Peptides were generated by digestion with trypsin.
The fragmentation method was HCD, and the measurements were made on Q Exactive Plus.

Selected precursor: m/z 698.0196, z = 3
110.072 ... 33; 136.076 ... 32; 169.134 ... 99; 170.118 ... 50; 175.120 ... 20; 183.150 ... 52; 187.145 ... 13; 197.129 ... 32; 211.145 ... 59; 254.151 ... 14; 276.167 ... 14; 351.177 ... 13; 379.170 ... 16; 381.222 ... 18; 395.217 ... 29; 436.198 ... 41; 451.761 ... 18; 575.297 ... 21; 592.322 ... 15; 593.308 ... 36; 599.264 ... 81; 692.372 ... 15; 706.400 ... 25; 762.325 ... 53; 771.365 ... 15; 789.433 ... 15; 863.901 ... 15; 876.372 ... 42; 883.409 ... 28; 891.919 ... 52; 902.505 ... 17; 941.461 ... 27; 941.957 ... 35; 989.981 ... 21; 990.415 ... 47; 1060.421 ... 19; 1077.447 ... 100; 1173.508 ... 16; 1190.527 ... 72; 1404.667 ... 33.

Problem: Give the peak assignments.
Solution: 175.12 = y1 +R | 276.17 = y2 +T | 436.20 = y3 +C(+57.02) | 599.26 = y4 +Y | 762.33 = y5 +Y | 876.37 = y6 +N | 990.42 = y7 +N | 1077.45 = y8 +S | 1190.53 = y9 +L | 1404.67 = y10 +K(+86.04) | 771.37 = y11++ +H | 891.92 = y14++ +GPS | 941.46 = y15++ +V | 989.98 = y16++ +P | 211.15 = b2 +LP | 902.51 = b8 | 451.76 = b8++ | 1060.42 = y8-NH3 | 1173.51 = y9-NH3 | 883.41 = y14-NH3++ | 183.15 = a2 | 169.13 = int(PV-CO) | 197.13 = int(PV) | 254.15 = int(PVG) | 575.30 = int(PVGPSH) | 110.07 = immonium H | 136.08 = immonium Y | 941.96 = y15++ isotope

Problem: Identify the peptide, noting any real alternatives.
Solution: LPVGPSHK(+86.04)LSNNYYC(+57.02)TR 90%

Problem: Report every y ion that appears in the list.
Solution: y1, y2, y3, y4, y5, y6, y7, y8, y9, y10, y11, y14, y15 and y16.